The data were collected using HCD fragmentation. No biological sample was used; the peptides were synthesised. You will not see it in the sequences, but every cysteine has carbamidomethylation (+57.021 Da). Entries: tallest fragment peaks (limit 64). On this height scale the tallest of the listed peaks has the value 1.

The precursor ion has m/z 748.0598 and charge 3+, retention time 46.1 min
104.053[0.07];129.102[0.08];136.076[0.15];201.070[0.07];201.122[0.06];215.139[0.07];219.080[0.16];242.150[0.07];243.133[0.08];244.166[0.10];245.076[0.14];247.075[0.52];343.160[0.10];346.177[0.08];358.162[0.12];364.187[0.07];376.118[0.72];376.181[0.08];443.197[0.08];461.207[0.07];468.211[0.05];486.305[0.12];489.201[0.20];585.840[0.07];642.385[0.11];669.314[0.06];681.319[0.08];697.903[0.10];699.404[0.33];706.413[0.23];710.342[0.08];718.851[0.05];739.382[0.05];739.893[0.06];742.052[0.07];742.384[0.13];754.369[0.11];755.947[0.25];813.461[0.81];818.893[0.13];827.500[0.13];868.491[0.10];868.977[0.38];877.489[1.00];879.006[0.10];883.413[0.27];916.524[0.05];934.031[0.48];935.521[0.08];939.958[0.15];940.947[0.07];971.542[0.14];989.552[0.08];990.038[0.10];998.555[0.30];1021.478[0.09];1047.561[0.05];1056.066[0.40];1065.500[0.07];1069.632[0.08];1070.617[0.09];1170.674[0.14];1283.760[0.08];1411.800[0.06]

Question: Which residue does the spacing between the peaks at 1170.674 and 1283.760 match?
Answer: The match is leucine or isoleucine (L/I): gap 113.086, residue mass 113.084.

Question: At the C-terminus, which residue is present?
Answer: K, that is, lysine.

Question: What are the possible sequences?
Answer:
1. MDELQDVQLTEIKPLLNDK [99%]

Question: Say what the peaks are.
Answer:
104.053 → imm M
129.102 → y1-18
215.139 → internal LT
219.080 → a2
242.150 → internal LQ
243.133 → internal EL
245.076 → internal DE
247.075 → b2
343.160 → internal QDV
358.162 → internal DEL
376.118 → b3
376.181 → y3
461.207 → a4
489.201 → b4
585.840 → y10^2
642.385 → y11^2
697.903 → y12-17^2
699.404 → y6
706.413 → y12^2
742.052 → prec-18^3
742.384 → prec-17^3
755.947 → y13^2
813.461 → y14^2
827.500 → y7
868.491 → y15-18^2
868.977 → y15-17^2
877.489 → y15^2
934.031 → y16^2
989.552 → y17-18^2
990.038 → y17-17^2
998.555 → y17^2
1047.561 → y18-17^2
1056.066 → y18^2
1069.632 → y9
1170.674 → y10
1283.760 → y11

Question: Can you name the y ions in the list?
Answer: y3, y6, y7, y9, y10, y11, y12, y13, y14, y15, y16, y17 and y18.